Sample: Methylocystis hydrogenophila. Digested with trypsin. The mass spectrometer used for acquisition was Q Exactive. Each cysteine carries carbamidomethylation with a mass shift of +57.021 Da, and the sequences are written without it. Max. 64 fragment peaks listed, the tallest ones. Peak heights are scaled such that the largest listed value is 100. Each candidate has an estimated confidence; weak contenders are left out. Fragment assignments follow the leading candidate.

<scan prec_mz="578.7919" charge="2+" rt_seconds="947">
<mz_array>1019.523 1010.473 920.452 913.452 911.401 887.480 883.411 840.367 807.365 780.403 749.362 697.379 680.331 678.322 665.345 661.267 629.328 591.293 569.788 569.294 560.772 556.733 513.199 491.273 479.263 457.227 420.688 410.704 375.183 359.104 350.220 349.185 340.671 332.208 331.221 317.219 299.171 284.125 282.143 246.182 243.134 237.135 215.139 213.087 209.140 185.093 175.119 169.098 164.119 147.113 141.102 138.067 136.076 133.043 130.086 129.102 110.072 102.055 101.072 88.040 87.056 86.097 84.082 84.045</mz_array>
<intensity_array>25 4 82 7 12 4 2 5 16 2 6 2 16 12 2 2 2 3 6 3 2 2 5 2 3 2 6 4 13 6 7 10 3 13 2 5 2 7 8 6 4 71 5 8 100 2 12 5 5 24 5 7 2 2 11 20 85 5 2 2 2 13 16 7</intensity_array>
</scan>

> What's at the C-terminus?
K (lysine).

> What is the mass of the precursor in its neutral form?
It is 1155.569 Da, since (m/z − 1.00728) × 2 gives that value.

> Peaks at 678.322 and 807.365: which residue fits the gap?
Spacing 129.043 -> glutamate (E), residue mass 129.043.

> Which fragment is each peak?
209.140 -> a(2)+; 110.072 -> Imm-H; 920.452 -> y(8)+; 237.135 -> b(2)+; 1019.523 -> y(9)+; 147.113 -> y(1)+; 129.102 -> y(1)-H2O+; 84.082 -> Imm-K-NH3; 807.365 -> y(7)+; 680.331 -> b(6)+; 86.097 -> Imm-L/I; 332.208 -> b(3)-H2O+; 911.401 -> b(8)+; 678.322 -> y(6)+; 130.086 -> y(1)-NH3+; 84.045 -> Imm-E-H2O; 350.220 -> b(3)+; 246.182 -> y(2)+; 569.788 -> prec-H2O++; 420.688 -> b(7)++; 840.367 -> b(7)+; 215.139 -> int. IE-CO; 317.219 -> y(3)+; 102.055 -> Imm-E; 243.134 -> int. IE; 1010.473 -> b(9)+; 591.293 -> y(5)+; 340.671 -> b(6)++; 479.263 -> b(4)+; 87.056 -> Imm-N; 883.411 -> a(8)+; 133.043 -> Imm-C(cam)

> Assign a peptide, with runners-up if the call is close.
HVIESNCAVK
Reliability: very high